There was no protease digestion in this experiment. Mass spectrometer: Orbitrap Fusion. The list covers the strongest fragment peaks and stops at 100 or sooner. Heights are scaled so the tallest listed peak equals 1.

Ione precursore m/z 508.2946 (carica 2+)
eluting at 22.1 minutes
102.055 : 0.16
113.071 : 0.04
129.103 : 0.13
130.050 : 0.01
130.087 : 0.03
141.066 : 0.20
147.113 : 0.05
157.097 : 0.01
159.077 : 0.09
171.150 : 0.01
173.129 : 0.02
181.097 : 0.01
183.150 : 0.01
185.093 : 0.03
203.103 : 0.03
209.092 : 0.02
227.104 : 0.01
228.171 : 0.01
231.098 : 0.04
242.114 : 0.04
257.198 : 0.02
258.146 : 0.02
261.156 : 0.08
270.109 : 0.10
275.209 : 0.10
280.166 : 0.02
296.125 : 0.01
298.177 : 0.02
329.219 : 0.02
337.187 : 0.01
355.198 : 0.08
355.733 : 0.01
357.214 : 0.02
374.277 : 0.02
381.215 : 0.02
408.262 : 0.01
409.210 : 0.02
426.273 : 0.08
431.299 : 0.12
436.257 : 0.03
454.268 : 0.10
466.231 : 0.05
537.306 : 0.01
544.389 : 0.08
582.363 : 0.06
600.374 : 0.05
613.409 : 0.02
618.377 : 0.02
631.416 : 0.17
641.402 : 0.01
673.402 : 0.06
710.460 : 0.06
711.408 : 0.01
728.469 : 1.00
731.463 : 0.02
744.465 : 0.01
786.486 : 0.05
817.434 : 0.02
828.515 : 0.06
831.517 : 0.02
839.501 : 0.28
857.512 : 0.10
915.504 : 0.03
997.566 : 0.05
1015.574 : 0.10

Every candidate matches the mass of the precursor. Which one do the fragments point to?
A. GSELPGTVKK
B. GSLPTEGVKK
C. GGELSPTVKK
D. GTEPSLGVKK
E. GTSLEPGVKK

Answer D: GTEPSLGVKK. Matching the b and y ions to the spectrum gives 3 for A, 6 for B, 3 for C, 9 for D and 6 for E.

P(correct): 99%
Peak labels: imm. E 102.055; y1-H2O+ 129.103; y1-NH3+ 130.087; b2-H2O+ 141.066; y1+ 147.113; int. GV 157.097; b2+ 159.077; int. PS 185.093; int. TE-CO 203.103; int. EP-H2O 209.092; int. EP 227.104; int. VK 228.171; int. TE 231.098; y2-H2O+ 257.198; int. SLG 258.146; b3-H2O+ 270.109; y2+ 275.209; int. PSL-H2O 280.166; int. PSL 298.177; int. PSLG 355.198; y7-H2O++ 355.733; int. SLGV 357.214; y3+ 374.277; y4+ 431.299; int. PSLGV 454.268; y5+ 544.389; int. PSLGVK 582.363; y6-H2O+ 613.409; y6+ 631.416; y7-H2O+ 710.460; y7+ 728.469; y8-H2O+ 839.501; y8+ 857.512; prec+ 1015.574